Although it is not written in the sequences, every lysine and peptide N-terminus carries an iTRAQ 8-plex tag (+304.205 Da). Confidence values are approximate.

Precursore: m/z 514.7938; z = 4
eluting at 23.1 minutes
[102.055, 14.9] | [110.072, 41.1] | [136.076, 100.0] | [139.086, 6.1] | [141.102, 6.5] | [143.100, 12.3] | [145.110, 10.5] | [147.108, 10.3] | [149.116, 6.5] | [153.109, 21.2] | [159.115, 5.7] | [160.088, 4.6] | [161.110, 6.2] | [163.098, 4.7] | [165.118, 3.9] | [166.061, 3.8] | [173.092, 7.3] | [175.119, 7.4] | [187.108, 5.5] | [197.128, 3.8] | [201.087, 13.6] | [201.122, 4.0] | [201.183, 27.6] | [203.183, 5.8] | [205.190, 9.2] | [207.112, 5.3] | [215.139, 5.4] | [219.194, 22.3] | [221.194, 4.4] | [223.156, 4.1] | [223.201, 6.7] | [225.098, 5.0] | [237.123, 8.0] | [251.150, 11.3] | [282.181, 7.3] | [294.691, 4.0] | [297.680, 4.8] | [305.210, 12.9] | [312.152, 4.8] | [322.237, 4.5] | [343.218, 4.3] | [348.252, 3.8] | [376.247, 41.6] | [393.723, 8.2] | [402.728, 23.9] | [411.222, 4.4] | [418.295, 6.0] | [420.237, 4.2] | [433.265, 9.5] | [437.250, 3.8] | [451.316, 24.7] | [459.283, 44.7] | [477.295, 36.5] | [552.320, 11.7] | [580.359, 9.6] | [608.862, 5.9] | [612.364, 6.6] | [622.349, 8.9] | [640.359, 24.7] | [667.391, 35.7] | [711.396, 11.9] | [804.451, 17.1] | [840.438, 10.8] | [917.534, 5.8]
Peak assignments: Imm-E 102.055, Imm-H 110.072, Imm-Y 136.076, int AE-CO 173.092, int SV 187.108, int AE 201.087, int LS 201.122, int LH-CO 223.156, int HS 225.098, int LH 251.150, tag ion 305.210, a1+ 348.252, b1+ 376.247, y4-H2O++ 393.723, y4++ 402.728, int SVLH 437.250, y1+ 451.316, b2-H2O+ 459.283, b2+ 477.295, y7++ 552.320, y2+ 580.359, y8++ 608.862, a3+ 612.364, b3-H2O+ 622.349, b3+ 640.359, y3+ 667.391, b4+ 711.396, y4+ 804.451, b5+ 840.438, y5+ 917.534
Top hit: ATYAELSVLHSEK
Chance of being right: 99%
Backbone bonds with an ion: 11 of 12; Measured neutral mass: 2055.146 Da

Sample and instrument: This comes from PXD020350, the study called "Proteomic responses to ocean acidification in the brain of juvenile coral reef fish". Material from Acanthochromis polyacanthus was analysed. Sample conditions: material: whole brain; time: juvenile, 5 weeks old; extract: protein, tryptic peptides, SCX fractionated; mixed channels: control and elevated CO2 (short-term, long-term, inter-generational) for sensitive and tolerant parental phenotypes. The protein sample was treated with trypsin for digestion. The spectra were recorded on Q Exactive HF.